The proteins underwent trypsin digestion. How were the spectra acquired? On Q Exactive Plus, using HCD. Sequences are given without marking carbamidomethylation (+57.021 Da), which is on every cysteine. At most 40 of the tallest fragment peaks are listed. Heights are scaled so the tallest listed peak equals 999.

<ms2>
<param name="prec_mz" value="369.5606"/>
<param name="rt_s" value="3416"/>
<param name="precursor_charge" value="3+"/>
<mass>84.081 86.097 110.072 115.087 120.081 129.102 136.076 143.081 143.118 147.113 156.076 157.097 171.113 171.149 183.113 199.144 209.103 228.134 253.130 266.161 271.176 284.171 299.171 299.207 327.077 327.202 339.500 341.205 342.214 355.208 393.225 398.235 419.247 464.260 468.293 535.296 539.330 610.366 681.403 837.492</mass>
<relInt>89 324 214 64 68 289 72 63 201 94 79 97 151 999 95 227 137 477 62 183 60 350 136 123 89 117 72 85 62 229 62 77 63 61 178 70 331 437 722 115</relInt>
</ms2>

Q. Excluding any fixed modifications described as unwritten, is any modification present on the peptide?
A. Negative.

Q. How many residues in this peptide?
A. Peptide length = 12 residues.

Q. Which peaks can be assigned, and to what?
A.
m/z 147.113: y1
m/z 284.171: y2
m/z 355.208: y3
m/z 468.293: y4
m/z 539.330: y5
m/z 610.366: y6
m/z 681.403: y7
m/z 341.205: y7^2
m/z 837.492: y9
m/z 419.247: y9^2
m/z 199.144: b2
m/z 327.202: b4
m/z 129.102: y1-18
m/z 266.161: y2-18
m/z 171.149: a2
m/z 299.207: a4
m/z 115.087: internal AA-28
m/z 143.081: internal AA
m/z 143.118: internal VA-28
m/z 157.097: internal GV
m/z 171.113: internal VA
m/z 209.103: internal AH
m/z 228.134: internal VAG
m/z 299.171: internal AGVA
m/z 393.225: internal ALAH
m/z 84.081: immonium K-17
m/z 86.097: immonium L/I
m/z 110.072: immonium H

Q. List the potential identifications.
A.
#1 VVAGVAAALAHK, 99%